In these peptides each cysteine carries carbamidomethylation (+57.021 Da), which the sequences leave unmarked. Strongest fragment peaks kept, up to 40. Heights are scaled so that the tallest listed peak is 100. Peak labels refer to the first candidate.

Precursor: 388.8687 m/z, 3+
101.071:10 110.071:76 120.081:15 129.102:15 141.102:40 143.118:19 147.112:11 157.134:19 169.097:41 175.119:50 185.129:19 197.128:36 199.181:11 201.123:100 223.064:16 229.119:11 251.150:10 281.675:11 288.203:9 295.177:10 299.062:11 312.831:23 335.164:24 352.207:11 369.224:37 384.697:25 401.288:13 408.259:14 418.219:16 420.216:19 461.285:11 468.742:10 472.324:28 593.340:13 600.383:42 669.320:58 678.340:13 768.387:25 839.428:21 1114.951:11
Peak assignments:
* 175.119 = y1
* 418.219 = y3
* 669.320 = y6
* 335.164 = y6++
* 768.387 = y7
* 384.697 = y7++
* 839.428 = y8
* 420.216 = y8++
* 468.742 = y9++
* 312.831 = y9+++
* 229.119 = b2
* 201.123 = a2
* 141.102 = int. PA-CO
* 169.097 = int. PA
* 110.071 = Imm-H
Candidates, best first:
#1 DIPAVGGHGWR (0.99)
Chemical formula: C52H77N17O14 | Monoisotopic mass: 1163.5836 Da | Intensity explained: 57% | Backbone bonds with an ion: 6 of 10 | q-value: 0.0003 | Protein's organism: Mycobacterium tuberculosis | Neutral mass: 1163.584 Da

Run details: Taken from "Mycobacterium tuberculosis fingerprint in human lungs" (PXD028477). Species listed for the study: Homo sapiens and Mycobacterium tuberculosis H37Rv. Conditions of this sample: material: exhaled breath condensate; extract: total protein, trypsin digest. Proteins were proteolysed with trypsin. Spectra were acquired on Q Exactive HF-X.